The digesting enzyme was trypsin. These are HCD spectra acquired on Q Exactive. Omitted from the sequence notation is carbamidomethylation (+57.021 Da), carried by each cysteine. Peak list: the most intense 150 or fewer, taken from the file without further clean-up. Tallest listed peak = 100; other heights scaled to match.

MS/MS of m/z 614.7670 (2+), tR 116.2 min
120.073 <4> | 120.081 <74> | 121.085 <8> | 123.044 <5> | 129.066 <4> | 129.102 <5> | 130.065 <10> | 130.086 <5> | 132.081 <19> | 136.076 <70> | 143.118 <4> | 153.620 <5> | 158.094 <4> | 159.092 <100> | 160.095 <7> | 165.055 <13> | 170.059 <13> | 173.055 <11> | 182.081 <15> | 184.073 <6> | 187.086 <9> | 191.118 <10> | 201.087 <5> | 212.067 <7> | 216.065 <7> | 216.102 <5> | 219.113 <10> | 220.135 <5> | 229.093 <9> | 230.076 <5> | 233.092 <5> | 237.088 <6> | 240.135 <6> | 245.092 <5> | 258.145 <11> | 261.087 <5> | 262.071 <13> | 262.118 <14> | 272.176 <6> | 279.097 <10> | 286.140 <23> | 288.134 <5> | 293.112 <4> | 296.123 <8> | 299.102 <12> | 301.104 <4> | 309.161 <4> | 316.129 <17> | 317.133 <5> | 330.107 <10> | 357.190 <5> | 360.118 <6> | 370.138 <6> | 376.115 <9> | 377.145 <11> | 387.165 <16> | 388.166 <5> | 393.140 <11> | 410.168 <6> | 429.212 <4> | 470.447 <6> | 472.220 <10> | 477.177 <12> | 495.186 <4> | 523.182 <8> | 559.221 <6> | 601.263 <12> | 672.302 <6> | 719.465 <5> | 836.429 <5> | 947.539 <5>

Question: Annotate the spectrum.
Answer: 182.081: y_1 +Y; 296.123: y_2 +N; 410.168: y_3 +N; 173.055: b_2 +DG; 286.140: b_3 +L; 472.220: b_4 +W; 601.263: b_5 +E; 672.302: b_6 +A; 279.097: y_2-NH3; 393.140: y_3-NH3; 258.145: a_3; 191.118: AF-CO internal; 201.087: EA internal; 219.113: AF internal; 229.093: NN internal; 262.118: FN internal; 288.134: WE-CO internal; 316.129: WE internal; 357.190: GLW internal; 387.165: WEA internal; 429.212: LWE internal; 120.081: Imm-F; 136.076: Imm-Y; 159.092: Imm-W; 121.085: Imm-F isotope; 160.095: Imm-W isotope; 317.133: WE internal isotope; 388.166: WEA internal isotope

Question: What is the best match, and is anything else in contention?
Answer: DGLWEAFNNY
Estimated probability: 0.99